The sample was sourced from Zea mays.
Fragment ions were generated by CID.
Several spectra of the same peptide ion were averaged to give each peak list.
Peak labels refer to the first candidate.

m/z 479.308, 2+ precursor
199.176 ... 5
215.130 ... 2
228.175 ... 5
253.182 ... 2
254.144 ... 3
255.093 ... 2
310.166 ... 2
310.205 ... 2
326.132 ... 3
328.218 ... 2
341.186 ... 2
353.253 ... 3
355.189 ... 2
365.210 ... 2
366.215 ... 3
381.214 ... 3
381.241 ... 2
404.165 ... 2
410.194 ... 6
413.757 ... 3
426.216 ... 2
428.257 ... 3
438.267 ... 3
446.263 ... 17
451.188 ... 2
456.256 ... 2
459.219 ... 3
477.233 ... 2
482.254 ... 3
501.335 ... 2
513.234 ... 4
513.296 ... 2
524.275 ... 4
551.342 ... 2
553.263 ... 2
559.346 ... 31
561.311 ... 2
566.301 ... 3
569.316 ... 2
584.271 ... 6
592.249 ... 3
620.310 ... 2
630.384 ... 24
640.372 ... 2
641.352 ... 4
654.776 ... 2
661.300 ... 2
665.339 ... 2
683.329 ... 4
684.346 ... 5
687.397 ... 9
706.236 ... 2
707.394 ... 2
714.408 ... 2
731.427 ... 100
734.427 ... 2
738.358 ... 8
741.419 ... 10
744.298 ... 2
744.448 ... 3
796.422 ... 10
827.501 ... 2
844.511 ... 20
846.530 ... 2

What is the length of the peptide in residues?
Residue count: 9.

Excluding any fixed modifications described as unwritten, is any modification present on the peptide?
No modifications to list.

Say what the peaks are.
y7 = 731.427 | y5 = 559.346 | y6 = 630.384 | y8 = 844.511 | y4 = 446.263 | a2 = 199.176 | y8-H2O²⁺ = 413.757 | y4-H2O = 428.257 | y7²⁺ = 366.215 | b3-H2O = 310.205 | b4-H2O = 381.241 | y7-NH3 = 714.408 | b3 = 328.218

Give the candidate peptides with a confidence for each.
ILTAIISAR
Match confidence: 99%

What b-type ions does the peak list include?
b3.

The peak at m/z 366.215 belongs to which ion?
It is y7²⁺ at m/z 366.215: the last 7 residues (TAIISAR), charge 2+.

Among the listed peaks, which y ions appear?
y4, y5, y6, y7 and y8.